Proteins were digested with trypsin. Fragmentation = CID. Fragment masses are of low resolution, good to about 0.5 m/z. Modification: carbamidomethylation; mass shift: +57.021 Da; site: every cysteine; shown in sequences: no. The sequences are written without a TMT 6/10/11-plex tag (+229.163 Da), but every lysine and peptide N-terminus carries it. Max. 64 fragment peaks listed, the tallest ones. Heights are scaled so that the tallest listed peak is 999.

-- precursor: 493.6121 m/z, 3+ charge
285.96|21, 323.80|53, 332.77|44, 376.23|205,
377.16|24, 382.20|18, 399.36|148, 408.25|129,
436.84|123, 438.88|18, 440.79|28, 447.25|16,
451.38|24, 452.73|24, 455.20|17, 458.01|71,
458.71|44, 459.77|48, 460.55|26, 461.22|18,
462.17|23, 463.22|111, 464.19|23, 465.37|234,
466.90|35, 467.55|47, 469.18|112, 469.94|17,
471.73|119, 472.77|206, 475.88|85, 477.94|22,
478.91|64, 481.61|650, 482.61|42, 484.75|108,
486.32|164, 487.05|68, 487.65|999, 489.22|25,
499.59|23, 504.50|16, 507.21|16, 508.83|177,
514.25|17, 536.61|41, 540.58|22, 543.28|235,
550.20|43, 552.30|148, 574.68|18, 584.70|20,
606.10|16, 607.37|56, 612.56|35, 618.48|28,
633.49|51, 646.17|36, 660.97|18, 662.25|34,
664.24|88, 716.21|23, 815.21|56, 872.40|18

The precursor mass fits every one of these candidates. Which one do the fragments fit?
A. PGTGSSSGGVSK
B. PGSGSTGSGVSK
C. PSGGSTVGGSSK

Candidate C. The number of matched b and y ions is 5 for A, 7 for B and 13 for C.

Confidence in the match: 99%
Assigned peaks: 376.23 [y1], 377.16 [y1+i], 399.36 [b7-H2O(2+)], 408.25 [b7(2+)], 436.84 [b8(2+)], 463.22 [y2], 464.19 [y2+i], 465.37 [b9(2+)], 487.65 [precursor-H2O(3+)], 508.83 [b10(2+)], 543.28 [b11-H2O(2+)], 550.20 [y3], 552.30 [b11(2+)], 607.37 [y4], 664.24 [y5], 716.21 [b6], 872.40 [b8]